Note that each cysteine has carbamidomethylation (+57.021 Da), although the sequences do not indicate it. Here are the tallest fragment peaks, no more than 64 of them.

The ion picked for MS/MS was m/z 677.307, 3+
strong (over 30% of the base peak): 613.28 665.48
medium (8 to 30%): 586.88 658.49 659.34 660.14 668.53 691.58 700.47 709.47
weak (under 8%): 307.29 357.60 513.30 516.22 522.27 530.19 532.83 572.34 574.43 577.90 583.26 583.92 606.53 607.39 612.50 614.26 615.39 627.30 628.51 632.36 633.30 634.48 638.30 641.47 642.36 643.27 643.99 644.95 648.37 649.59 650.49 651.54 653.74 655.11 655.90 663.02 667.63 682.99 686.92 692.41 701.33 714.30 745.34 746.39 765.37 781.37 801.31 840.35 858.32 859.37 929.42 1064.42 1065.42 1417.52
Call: KASQNESPSNEGSTPPEDR
Posterior probability: 99%
Also possible: none found
Modifications: none
Molecular formula: C80H128N26O36
Matched intensity: 39%
Bond coverage: 7 of 18
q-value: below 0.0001
Observed mass: 2028.899 Da
Explained peaks:
307.29 → y5(2+)
516.22 → y4
577.90 → b11-H2O(2+)
586.88 → b11(2+)
613.28 → y5
614.26 → y5+i
643.27 → y12(2+)
658.49 → b6 or b13(2+)
700.47 → b14-H2O(2+)
709.47 → b14(2+)
714.30 → y6
745.34 → b7
746.39 → b7+i
801.31 → y7
858.32 → y8
859.37 → y8+i
929.42 → b9
1417.52 → b14

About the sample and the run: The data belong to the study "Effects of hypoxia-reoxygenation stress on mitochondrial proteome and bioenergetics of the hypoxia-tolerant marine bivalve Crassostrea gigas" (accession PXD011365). Organism of origin: Magallana gigas. The sample: material: gill mitochondria; extract: phosphoprotein-enriched mitochondrial proteins. Proteolysis was carried out with trypsin. Low-resolution MS/MS; allow 0.5 m/z on fragment masses.